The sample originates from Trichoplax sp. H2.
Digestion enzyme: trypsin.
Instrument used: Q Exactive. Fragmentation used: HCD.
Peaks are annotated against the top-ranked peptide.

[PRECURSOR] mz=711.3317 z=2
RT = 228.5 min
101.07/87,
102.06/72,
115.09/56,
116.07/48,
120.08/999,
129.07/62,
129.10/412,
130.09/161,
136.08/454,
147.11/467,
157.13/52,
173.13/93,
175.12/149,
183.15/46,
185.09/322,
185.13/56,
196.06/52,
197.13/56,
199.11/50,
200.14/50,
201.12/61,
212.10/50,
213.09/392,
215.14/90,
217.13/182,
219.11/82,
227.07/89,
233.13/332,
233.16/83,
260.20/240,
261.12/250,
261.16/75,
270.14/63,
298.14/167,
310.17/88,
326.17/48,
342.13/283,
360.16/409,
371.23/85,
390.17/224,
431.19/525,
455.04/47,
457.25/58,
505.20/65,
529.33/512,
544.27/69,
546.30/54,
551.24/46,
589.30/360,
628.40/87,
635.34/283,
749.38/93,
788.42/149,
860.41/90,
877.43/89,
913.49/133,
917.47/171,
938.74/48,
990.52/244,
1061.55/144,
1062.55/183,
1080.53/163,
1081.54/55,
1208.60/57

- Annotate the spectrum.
  y1 = 147.11, y2 = 260.20, y5 = 529.33, y6 = 628.40, y7 = 788.42, y8 = 917.47, y9 = 1080.53, y10^2+ = 589.30, b3 = 342.13, b4 = 505.20, y1-H2O = 129.10, y1-NH3 = 130.09, b2-H2O = 227.07, a1 = 102.06, int. PTA = 270.14, int. PYE = 390.17, Y immonium = 136.08

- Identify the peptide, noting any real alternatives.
  [+42.0106]-SDPYEC[+57.0215]VPTALK - confident, 99%

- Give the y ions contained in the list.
  y1, y2, y5, y6, y7, y8, y9 and y10.